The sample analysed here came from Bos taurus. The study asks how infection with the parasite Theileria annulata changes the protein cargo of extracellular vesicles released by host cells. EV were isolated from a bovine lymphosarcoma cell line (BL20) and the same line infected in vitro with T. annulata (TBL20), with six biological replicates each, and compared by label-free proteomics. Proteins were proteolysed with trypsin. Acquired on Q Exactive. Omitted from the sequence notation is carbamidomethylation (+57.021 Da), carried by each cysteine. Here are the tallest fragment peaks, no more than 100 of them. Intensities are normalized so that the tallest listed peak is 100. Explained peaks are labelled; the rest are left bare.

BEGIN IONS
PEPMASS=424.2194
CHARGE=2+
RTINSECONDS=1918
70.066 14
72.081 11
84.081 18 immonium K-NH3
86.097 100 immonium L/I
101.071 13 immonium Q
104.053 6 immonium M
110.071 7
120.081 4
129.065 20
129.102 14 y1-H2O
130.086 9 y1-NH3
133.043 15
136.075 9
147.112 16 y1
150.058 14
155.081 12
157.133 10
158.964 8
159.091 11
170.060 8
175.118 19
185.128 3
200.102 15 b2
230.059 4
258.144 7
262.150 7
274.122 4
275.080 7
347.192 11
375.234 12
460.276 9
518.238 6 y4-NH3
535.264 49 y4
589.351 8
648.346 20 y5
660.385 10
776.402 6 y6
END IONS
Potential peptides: {"AQIQEMK": "35%", "AQLQEMK": "35%", "CNLLAEK": "10%", "another sequence or form": "20%"}